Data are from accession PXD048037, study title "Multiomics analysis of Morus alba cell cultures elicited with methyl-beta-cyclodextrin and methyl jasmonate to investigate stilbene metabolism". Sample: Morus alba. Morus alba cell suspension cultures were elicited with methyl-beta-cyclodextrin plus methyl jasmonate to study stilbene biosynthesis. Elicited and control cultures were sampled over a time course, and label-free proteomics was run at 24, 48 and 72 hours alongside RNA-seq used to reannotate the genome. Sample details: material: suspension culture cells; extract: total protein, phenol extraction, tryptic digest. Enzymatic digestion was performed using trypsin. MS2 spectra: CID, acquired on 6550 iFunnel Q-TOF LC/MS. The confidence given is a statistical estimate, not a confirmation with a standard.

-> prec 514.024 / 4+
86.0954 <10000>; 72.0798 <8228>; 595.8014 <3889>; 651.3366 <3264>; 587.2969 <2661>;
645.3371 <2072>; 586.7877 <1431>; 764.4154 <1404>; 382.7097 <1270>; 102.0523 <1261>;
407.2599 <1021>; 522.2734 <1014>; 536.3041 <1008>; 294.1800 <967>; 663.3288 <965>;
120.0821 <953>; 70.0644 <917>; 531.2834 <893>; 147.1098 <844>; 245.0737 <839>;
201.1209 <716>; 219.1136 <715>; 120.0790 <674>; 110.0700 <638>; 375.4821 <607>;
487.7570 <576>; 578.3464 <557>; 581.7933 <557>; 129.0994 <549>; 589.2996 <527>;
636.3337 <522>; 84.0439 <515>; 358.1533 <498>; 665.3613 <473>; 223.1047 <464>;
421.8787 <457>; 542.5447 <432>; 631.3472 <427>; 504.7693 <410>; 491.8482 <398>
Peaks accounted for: 294.1800 is y2, 407.2599 is y3, 536.3041 is y4, 651.3366 is y5, 764.4154 is y6, 382.7097 is y6²⁺, 219.1136 is b2, 663.3288 is b6, 487.7570 is b9²⁺, 531.2834 is b10²⁺, 595.8014 is b11²⁺, 645.3371 is b12²⁺, 587.2969 is b16³⁺, 636.3337 is b17³⁺, 522.2734 is b10-H2O²⁺, 586.7877 is b11-H2O²⁺, 201.1209 is int LS, 245.0737 is int DE, 70.0644 is immonium P, 72.0798 is immonium V, 84.0439 is immonium E-H2O, 86.0954 is immonium L/I, 110.0700 is immonium H, 120.0821 is immonium F
Assignment: FAVHAHPTLSEVLDELFK, high
Formula: C96H145N23O27; Calculated monoisotopic mass: 2052.0680 Da; Explained intensity: 84%; Bonds covered: 11 of 17; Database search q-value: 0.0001; From protein: dihydrolipoyl dehydrogenase (L484_007729, W9QVW5); Protein positions: 531-548; Order taken from the database: F1-A2, V3-H6, P7-L9